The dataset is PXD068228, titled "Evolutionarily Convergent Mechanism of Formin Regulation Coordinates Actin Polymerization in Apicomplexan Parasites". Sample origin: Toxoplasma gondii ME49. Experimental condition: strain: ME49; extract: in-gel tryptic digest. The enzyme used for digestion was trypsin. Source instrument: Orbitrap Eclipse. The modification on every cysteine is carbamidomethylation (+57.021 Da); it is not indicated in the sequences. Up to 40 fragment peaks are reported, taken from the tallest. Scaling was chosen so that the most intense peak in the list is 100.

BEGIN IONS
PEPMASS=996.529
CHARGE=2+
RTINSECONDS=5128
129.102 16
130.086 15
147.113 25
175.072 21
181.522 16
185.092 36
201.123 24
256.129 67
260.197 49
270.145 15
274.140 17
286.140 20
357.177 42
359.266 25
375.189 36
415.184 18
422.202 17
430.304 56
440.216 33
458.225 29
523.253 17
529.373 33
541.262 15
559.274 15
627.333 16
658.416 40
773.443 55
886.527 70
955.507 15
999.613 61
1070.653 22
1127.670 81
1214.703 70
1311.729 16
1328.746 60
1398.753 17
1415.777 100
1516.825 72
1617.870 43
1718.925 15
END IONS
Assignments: 147.113 [y1], 260.197 [y2], 359.266 [y3], 430.304 [y4], 529.373 [y5], 658.416 [y6], 773.443 [y7], 886.527 [y8], 999.613 [y9], 1070.653 [y10], 1127.670 [y11], 1214.703 [y12], 1328.746 [y13], 1415.777 [y14], 1516.825 [y15], 1617.870 [y16], 1718.925 [y17], 175.072 [b2], 274.140 [b3], 375.189 [b4], 129.102 [y1-H2O], 130.086 [y1-NH3], 1311.729 [y13-NH3], 1398.753 [y14-NH3], 256.129 [b3-H2O], 357.177 [b4-H2O], 458.225 [b5-H2O], 559.274 [b6-H2O], 201.123 [int. VT], 415.184 [int. DEVA]
Match: SSVTTTSNSGALLDEVAVLK (prob. 0.99)
Modifications: none; Elemental formula: C84H146N22O33; Calculated monoisotopic mass: 1991.0423 Da; Explained intensity: 86%; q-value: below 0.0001; Source protein: Calcium-dependent protein kinase 1 (CDPK3, A0A125YQG4); Residues: 110-129; Stretches of unproven order: none